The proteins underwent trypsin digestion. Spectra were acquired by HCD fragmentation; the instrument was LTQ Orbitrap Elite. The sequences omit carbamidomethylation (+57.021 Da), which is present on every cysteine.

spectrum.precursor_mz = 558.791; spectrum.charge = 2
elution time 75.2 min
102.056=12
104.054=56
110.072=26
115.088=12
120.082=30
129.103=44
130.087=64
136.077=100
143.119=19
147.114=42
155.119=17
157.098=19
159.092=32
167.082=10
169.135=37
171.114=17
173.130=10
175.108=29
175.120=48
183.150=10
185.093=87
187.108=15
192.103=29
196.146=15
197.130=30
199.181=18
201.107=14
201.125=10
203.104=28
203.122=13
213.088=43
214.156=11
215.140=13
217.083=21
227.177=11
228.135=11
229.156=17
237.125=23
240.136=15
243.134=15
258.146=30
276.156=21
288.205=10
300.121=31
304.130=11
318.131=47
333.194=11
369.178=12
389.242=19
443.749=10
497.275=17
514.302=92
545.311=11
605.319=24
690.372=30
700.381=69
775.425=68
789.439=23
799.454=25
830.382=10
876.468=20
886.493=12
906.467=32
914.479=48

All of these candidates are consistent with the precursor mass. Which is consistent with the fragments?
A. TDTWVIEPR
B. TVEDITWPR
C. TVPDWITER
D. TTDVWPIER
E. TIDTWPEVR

Select D (TTDVWPIER). b and y ions matched: 5 for A, 2 for B, 2 for C, 7 for D and 2 for E.

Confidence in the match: confident, 99%
Fragment annotation: imm(E) (102.06), imm(W) (159.09), a2 (175.11), y1 (175.12), b2-18 (185.09), b2 (203.10), b3-18 (300.12), b3 (318.13), y4-17 (497.28), y4 (514.30), y5 (700.38), y6 (799.45), y7 (914.48)
Probable co-eluting peptide: DPMGLSEIEK/2 at m/z 559.78, with y1 (147.11), b2 (213.09), y2 (276.16), y3 (389.24), y5 (605.32), y7 (775.43), y8 (906.47)